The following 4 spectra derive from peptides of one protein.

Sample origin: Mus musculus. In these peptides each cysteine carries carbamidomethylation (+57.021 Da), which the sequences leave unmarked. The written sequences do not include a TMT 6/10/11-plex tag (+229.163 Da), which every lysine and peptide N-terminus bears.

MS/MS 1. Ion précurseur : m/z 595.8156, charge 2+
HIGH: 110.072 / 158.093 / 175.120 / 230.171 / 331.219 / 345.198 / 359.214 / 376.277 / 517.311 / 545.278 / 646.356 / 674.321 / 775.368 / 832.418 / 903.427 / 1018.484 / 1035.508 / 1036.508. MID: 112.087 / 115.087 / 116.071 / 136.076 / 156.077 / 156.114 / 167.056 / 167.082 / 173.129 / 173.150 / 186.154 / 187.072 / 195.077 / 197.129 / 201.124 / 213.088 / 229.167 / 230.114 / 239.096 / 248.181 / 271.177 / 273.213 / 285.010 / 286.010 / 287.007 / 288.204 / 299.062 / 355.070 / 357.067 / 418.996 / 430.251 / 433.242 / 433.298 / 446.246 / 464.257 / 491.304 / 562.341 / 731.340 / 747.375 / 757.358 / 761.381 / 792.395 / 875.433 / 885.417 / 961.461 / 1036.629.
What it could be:
- EAN(deam)Q(deam)TQLR 0.99
Ions assigned:
112.087 imm. R-NH3
158.093 y1-NH3
175.120 y1
230.171 whole tag
271.177 y2-NH3
288.204 y2
331.219 a1
359.214 b1
430.251 b2
517.311 y4
545.278 b3
646.356 y5
674.321 b4
747.375 a5
757.358 b5-H2O
761.381 y6
775.368 b5
832.418 y7
875.433 a6
885.417 b6-H2O
903.427 b6

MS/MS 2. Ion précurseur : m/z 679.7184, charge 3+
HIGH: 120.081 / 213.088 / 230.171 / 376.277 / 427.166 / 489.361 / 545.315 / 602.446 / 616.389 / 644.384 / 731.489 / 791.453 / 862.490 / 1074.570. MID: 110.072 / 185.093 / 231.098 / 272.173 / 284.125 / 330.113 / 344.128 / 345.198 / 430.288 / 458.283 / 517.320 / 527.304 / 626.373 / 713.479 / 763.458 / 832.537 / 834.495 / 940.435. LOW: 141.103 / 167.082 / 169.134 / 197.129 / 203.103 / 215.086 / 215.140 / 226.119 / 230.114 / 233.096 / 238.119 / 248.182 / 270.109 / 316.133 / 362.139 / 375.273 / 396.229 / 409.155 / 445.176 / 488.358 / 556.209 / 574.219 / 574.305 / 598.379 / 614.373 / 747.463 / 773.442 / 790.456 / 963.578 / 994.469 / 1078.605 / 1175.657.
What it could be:
- DLSVFAPN(deam)MTEIIK 0.99
Ions assigned:
120.081 imm. F
185.093 internal-PN(deam)-CO
203.103 internal-TE-CO
213.088 internal-PN(deam)
215.086 internal-MT-H2O
230.171 whole tag
231.098 internal-TE
233.096 internal-MT
284.125 internal-APN(deam)
344.128 internal-PN(deam)M
345.198 b1
362.139 internal-MTE
376.277 y1
430.288 a2
445.176 internal-PN(deam)MT
458.283 b2
489.361 y2
517.320 a3
527.304 b3-H2O
545.315 b3
574.219 internal-PN(deam)MTE
602.446 y3
616.389 a4
626.373 b4-H2O
644.384 b4
713.479 y4-H2O
731.489 y4
763.458 a5
773.442 b5-H2O
791.453 b5
832.537 y5
834.495 a6
862.490 b6
963.578 y6
1074.570 b8
1078.605 y7
1175.657 y8

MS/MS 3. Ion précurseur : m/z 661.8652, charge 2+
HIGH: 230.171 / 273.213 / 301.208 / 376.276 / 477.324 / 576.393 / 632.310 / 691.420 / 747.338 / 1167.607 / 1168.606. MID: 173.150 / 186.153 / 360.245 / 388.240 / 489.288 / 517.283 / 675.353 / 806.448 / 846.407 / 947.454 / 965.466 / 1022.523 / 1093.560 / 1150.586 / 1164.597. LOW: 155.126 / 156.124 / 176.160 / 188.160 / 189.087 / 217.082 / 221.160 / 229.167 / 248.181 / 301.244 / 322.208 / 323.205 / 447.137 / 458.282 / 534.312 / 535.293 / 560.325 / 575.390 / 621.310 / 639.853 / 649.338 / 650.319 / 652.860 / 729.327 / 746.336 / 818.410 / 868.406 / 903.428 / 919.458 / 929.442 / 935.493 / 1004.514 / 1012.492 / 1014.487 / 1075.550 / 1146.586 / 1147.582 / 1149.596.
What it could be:
- ASEDN(deam)VTK 0.99
Ions assigned:
189.087 internal-SE-CO
217.082 internal-SE
230.171 whole tag
273.213 a1
301.208 b1
360.245 a2
376.276 y1
388.240 b2
447.137 internal-SEDN(deam)
477.324 y2
489.288 a3
517.283 b3
576.393 y3
632.310 b4
652.860 precursor-H2O^2+
691.420 y4
729.327 b5-H2O
747.338 b5
806.448 y5
818.410 a6
846.407 b6
919.458 a7
929.442 b7-H2O
935.493 y6
947.454 b7
1004.514 y7-H2O
1022.523 y7

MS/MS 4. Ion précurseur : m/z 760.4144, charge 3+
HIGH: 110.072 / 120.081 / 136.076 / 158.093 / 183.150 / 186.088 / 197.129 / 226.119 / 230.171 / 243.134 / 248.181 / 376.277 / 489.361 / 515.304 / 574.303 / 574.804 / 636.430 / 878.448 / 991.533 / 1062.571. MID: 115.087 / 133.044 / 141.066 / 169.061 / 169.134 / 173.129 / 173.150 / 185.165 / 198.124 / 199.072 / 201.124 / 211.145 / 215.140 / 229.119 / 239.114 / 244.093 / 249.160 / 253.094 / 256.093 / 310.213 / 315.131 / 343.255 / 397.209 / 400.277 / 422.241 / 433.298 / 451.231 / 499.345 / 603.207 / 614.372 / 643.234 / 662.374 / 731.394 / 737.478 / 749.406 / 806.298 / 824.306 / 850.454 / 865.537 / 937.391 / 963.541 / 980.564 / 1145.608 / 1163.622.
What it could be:
- LGN(deam)FSELATHNQTFLK 0.90
Ions assigned:
110.072 imm. H
120.081 imm. F
230.171 whole tag
343.255 b1
376.277 y1
400.277 b2
489.361 y2
515.304 b3
636.430 y3
662.374 b4
731.394 b5-H2O
737.478 y4
749.406 b5
850.454 a6
865.537 y5
878.448 b6
963.541 a7
991.533 b7
1062.571 b8
1145.608 b9-H2O
1163.622 b9

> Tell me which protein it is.
Collagen alpha-6(VI) chain (Col6a6, Q8C6K9).